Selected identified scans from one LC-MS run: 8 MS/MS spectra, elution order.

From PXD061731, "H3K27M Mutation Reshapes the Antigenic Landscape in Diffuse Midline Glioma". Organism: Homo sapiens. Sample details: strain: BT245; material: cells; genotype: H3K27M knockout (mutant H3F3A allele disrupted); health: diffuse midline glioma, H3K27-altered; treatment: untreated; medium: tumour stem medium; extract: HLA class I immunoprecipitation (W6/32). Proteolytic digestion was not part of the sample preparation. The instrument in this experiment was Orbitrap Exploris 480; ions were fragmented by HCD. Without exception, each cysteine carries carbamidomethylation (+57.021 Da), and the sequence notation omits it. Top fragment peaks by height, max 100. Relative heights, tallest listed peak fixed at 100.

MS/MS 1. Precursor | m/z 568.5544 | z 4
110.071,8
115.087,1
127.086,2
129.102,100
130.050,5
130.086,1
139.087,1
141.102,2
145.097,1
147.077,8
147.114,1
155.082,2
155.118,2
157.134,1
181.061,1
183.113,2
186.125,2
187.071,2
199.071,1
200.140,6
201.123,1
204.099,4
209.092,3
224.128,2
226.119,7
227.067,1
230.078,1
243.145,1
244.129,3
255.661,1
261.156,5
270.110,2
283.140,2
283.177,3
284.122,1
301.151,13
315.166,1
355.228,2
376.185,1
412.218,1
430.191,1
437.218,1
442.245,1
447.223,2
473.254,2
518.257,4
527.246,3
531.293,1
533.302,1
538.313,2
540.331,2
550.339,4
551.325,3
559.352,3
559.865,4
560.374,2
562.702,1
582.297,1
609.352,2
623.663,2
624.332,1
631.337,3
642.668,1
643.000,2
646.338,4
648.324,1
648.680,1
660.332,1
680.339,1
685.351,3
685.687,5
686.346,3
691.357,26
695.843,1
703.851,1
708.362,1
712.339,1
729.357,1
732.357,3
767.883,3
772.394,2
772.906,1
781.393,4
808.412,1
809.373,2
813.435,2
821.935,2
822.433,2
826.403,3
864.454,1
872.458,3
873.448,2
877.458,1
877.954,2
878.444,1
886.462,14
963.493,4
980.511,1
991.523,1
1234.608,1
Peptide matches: {"AKPRNGLAGDTETFRKVEPGQ": "99%"}
Modifications: none
Formula: C97H159N31O32
Source protein: Chondroitin sulfate proteoglycan 4 (CSPG4, Q6UVK1)
Species: Homo sapiens
Order not shown by the fragments: A1-K2, P3-L7, T11-E12, T13-V17
Annotation: y19+++ at 691.357; y3 at 301.151; y1 at 147.077; b2 at 200.140; y1-NH3 at 130.050; y2 at 204.099; y11++ at 646.338; y14++ at 767.883; y13++ at 732.357; int(PRNGL) at 538.313; y2-NH3 at 187.071; b2-NH3 at 183.113; y3-H2O at 283.140; int(PRNGLA) at 609.352; y4 at 430.191; y3-NH3 at 284.122; y9++ at 531.293; y12++ at 703.851

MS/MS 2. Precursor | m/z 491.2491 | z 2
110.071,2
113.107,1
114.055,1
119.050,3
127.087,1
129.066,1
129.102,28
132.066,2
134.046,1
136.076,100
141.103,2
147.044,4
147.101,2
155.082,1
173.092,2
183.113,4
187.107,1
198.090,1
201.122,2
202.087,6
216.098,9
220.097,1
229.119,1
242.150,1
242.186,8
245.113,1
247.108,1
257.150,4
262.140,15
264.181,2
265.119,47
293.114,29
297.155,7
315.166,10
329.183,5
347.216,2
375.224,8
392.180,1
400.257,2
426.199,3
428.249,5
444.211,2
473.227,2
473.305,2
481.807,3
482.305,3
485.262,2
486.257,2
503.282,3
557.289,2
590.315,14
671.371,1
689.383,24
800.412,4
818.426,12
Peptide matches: {"YEVSQLKD": "99%"}
Modifications: none
Formula: C43H68N10O16
Source protein: Cytosolic non-specific dipeptidase (CNDP2, Q96KP4)
Species: Homo sapiens
Order not shown by the fragments: none
Annotation: imm(Y) at 136.076; a2 at 265.119; b2 at 293.114; y6 at 689.383; y2 at 262.140; y5 at 590.315; y7 at 818.426; int(VSQ) at 315.166; int(SQ) at 216.098; y3 at 375.224; int(LK) at 242.186; int(VSQ-H2O) at 297.155; int(SQL) at 329.183; int(VSQL) at 428.249; y7-H2O at 800.412; y4 at 503.282; y4-NH3 at 486.257; int(EVSQ) at 444.211; int(EV-CO) at 201.122; y2-NH3 at 245.113; b3 at 392.180; y6-H2O at 671.371; int(QL) at 242.150; y1 at 134.046; int(VS) at 187.107; int(EV) at 229.119

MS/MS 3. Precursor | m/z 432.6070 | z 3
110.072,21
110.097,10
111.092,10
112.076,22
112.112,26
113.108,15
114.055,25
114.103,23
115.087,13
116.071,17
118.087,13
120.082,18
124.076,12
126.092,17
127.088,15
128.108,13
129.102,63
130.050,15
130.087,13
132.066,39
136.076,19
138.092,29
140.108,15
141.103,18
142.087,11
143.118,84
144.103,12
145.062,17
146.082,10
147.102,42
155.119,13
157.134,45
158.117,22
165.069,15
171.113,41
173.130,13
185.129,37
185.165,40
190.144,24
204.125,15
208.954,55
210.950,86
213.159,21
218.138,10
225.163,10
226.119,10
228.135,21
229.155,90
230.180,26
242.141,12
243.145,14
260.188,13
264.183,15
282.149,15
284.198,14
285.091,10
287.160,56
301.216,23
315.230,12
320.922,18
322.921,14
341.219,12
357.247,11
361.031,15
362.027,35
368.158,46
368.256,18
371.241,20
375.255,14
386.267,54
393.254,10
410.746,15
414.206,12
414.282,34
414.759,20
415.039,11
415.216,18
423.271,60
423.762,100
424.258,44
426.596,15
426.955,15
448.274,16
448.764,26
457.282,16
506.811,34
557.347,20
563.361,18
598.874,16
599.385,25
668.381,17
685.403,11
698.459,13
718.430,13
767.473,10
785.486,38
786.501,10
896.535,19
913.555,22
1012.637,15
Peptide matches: {"VAIVQSVKNKPL": "99%"}
Modifications: none
Formula: C59H106N16O16
Source protein: Annexin A6 (ANXA6, P08133)
Species: Homo sapiens
Order not shown by the fragments: K8-N9, P11-L12
Annotation: y2 at 229.155; a2 at 143.118; b2 at 171.113; y7 at 785.486; y9++ at 506.811; y8-NH3++ at 448.764; y5 at 599.385; y8 at 913.555; int(KNK) at 371.241; y8-NH3 at 896.535; y10++ at 563.361; y11++ at 598.874; y8-H2O++ at 448.274; y8++ at 457.282; precursor-H2O+++ at 426.596; b3 at 284.198; y6 at 698.459; y6-NH3++ at 341.219; y3 at 357.247; y7-H2O at 767.473; y7++ at 393.254

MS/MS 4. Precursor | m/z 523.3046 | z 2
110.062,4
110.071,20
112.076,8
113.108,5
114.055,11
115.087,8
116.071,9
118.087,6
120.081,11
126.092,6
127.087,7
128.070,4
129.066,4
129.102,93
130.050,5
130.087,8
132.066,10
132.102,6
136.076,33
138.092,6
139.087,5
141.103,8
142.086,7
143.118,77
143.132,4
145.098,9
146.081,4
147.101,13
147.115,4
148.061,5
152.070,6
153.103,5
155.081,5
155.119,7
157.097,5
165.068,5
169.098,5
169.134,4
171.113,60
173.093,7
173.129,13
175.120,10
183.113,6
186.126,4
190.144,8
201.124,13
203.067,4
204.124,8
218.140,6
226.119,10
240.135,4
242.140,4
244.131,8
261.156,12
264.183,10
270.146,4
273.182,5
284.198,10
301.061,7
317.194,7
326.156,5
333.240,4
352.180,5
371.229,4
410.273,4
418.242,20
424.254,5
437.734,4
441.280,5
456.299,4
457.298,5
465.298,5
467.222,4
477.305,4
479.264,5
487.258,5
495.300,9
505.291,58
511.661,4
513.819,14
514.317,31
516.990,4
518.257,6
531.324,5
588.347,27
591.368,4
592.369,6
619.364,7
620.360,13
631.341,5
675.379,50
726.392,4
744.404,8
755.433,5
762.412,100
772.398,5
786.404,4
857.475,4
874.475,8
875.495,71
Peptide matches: {"AVLSSGLTAAR": "99%"}
Modifications: none
Formula: C44H80N14O15
Source protein: Casein kinase II subunit alpha' (CSNK2A2, P19784)
Species: Homo sapiens
Order not shown by the fragments: A1-V2
Annotation: y8 at 762.412; a2 at 143.118; y9 at 875.495; b2 at 171.113; y7 at 675.379; y6 at 588.347; y4 at 418.242; int(TAA-H2O) at 226.119; b3 at 284.198; y1 at 175.120; y8-H2O at 744.404; int(TAA) at 244.131; y3 at 317.194; y5 at 531.324; b2-H2O at 153.103; b4 at 371.229

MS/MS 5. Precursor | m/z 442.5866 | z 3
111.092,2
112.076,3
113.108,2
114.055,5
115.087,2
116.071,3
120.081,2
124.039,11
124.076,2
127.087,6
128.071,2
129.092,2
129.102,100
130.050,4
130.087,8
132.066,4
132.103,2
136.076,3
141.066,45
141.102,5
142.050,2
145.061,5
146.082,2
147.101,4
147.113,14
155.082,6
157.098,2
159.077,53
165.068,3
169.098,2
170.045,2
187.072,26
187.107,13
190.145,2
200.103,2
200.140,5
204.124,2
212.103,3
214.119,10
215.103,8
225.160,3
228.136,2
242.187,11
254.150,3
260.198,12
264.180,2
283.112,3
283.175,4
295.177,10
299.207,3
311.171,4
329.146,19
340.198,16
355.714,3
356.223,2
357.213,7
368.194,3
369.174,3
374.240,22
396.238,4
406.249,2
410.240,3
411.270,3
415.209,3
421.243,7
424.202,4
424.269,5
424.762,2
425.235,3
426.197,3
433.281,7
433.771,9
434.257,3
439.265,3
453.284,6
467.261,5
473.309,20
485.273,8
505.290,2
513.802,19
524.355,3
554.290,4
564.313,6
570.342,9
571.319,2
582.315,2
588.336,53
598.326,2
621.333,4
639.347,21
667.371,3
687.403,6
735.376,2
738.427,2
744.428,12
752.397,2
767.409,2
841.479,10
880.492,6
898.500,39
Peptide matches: {"GELKGPGVDVNLK": "99%"}
Modifications: none
Formula: C58H100N16O19
Source protein: Neuroblast differentiation-associated protein AHNAK (AHNAK, Q09666)
Species: Homo sapiens
Order not shown by the fragments: G1-E2
Annotation: y1-H2O at 129.102; a2 at 159.077; y5 at 588.336; y9 at 898.500; b2 at 187.072; y3 at 374.240; b7 at 639.347; y4 at 473.309; int(DVN) at 329.146; y10++ at 513.802; int(KGPG) at 340.198; y1 at 147.113; int(VD-CO) at 187.107; y2 at 260.198; y7 at 744.428; y2-H2O at 242.187; y8 at 841.479; int(VN) at 214.119; y11++ at 570.342; int(VD) at 215.103; b5 at 485.273; y1-NH3 at 130.087; y8++ at 421.243; y3-NH3 at 357.213; int(GP-CO) at 127.087; b6-H2O at 564.313; y9-H2O at 880.492; int(GP) at 155.082; y6 at 687.403; int(NL-CO) at 200.140; b5-H2O at 467.261; b7-H2O at 621.333; b7-H2O++ at 311.171; int(KGP) at 283.175; b4-H2O at 410.240; int(GPG) at 212.103; int(LKG) at 299.207; int(PGV) at 254.150; int(NL) at 228.136; y10-NH3++ at 505.290; int(GV) at 157.098

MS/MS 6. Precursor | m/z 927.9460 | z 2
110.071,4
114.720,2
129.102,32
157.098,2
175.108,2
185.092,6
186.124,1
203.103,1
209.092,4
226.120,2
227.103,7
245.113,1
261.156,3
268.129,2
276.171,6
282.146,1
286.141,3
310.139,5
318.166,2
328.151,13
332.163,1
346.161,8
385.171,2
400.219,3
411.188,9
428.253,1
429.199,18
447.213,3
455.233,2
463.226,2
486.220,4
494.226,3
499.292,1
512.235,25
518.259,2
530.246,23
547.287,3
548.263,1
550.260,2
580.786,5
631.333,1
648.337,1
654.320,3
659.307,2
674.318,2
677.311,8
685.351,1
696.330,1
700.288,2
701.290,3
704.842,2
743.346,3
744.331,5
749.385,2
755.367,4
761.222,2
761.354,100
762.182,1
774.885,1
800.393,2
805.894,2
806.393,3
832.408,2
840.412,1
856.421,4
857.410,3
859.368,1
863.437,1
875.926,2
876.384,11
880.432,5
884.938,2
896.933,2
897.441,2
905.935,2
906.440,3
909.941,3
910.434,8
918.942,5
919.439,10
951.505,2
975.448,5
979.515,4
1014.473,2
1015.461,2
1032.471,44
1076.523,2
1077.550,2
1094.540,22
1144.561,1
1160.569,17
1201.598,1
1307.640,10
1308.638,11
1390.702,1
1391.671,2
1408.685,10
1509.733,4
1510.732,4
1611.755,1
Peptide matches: {"(+42.01)-TTTTTFKGVDPNSRNSS": "99%"}
Modifications: acetylation on the N-terminus
Formula: C76H123N23O31
Source protein: Jupiter microtubule associated homolog 1 (JPT1, Q9UK76)
Species: Homo sapiens
Order not shown by the fragments: P11-N12, N15-S17
Annotation: y7 at 761.354; y10 at 1032.471; int(GV-CO) at 129.102; b5-H2O at 530.246; b10 at 1094.540; b4-H2O at 429.199; y11 at 1160.569; b3-H2O at 328.151; y8 at 876.384; y12 isotope at 1308.638; y12 at 1307.640; precursor-NH3++ at 919.439; y13 at 1408.685; b6-H2O at 677.311; b3 at 346.161; b2-H2O at 227.103; int(TT-H2O) at 185.092; int(FK) at 276.171; y11++ at 580.786; y9 at 975.448; y7-NH3 at 744.331; b8 at 880.432; precursor-H2O++ at 918.942; y14 isotope at 1510.732; b9 at 979.515; y14++ at 755.367; y16++ at 856.421; y14 at 1509.733; b7-NH3 at 806.393; y12++ at 654.320; int(KGVD) at 400.219; y7-H2O at 743.346; b4 at 447.213; y13++ at 704.842; y15++ at 805.894; y5 at 550.260; y4 at 463.226; y10-H2O at 1014.473; int(GV) at 157.098; int(TT-CO) at 175.108; y13-NH3 at 1391.671; b10-H2O at 1076.523; a3 at 318.166; int(TT) at 203.103; b5 at 548.263; b2 at 245.113; b14++ at 774.885; int(KG) at 186.124; y13-NH3++ at 696.330

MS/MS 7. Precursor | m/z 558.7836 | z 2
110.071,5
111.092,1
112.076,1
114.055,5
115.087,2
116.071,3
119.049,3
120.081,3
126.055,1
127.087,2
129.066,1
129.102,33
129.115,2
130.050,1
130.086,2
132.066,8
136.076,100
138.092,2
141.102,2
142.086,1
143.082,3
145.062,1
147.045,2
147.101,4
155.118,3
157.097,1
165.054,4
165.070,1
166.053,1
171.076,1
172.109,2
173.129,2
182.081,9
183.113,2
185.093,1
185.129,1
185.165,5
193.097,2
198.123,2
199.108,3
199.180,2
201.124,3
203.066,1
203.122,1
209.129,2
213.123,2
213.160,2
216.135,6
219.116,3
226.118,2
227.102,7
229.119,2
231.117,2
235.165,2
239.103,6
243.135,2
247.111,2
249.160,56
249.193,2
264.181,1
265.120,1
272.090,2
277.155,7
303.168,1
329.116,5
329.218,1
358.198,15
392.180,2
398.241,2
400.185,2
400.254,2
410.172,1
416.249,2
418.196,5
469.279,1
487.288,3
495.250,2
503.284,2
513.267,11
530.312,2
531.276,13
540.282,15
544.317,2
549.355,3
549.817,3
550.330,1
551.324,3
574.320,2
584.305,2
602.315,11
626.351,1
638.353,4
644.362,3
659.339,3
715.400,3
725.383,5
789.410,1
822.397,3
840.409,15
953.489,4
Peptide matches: {"YLDSSKLAGY": "99%"}
Modifications: none
Formula: C51H77N11O17
Source protein: Phosphatidylcholine-sterol acyltransferase (LCAT, P04180)
Species: Homo sapiens
Order not shown by the fragments: K6-A8
Annotation: imm(Y) at 136.076; a2 at 249.160; y8 at 840.409; y1 at 182.081; b2 at 277.155; int(SK) at 216.135; y2 at 239.103; y7 at 725.383; int(DSSK) at 418.196; y9 at 953.489; y6 at 638.353; y5 at 551.324; y8-H2O at 822.397; int(LD-CO) at 201.124; int(SSKL) at 416.249; b3 at 392.180; int(LD) at 229.119; int(SK-H2O) at 198.123; int(SKLA) at 400.254; int(LA) at 185.129; b7-H2O at 789.410; int(SSK) at 303.168; int(AG) at 129.066; int(SKL) at 329.218; int(DS) at 203.066

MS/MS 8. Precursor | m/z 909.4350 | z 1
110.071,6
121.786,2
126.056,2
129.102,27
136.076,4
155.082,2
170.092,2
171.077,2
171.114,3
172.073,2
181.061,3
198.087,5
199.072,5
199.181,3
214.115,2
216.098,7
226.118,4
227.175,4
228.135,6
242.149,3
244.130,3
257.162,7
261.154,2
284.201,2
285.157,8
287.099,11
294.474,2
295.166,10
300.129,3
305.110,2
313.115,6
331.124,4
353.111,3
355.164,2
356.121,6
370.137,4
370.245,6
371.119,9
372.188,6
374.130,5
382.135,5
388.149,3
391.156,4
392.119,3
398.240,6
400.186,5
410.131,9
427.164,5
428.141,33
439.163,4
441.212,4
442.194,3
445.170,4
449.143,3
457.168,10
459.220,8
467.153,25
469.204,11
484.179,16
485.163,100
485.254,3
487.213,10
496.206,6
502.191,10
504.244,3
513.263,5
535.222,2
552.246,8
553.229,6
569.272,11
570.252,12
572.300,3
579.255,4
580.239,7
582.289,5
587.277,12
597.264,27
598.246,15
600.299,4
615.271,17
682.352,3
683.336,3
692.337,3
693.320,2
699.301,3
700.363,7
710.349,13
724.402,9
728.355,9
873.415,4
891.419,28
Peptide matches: {"QSDGGGLLY": "99%"}
Modifications: none
Formula: C39H60N10O15
Source protein: Dymeclin (DYM, Q7RTS9)
Species: Homo sapiens
Order not shown by the fragments: Q1-S2
Annotation: b6-NH3 at 485.163; b5-NH3 at 428.141; precursor-H2O at 891.419; b7-H2O at 597.264; b7 at 615.271; b6-H2O at 484.179; b7-NH3 at 598.246; b8-H2O at 710.349; a7 at 587.277; int(DGGG) at 287.099; b6 at 502.191; y2 at 295.166; b4-NH3 at 371.119; b8 at 728.355; int(GGGL) at 285.157; b2 at 216.098; a8 at 700.363; int(GGL) at 228.135; b5-H2O at 427.164; int(LL) at 227.175; imm(Y) at 136.076; b3 at 331.124; b4-H2O at 370.137; b5 at 445.170; int(LL-CO) at 199.181; b4 at 388.149; int(GL) at 171.114; int(GGG) at 172.073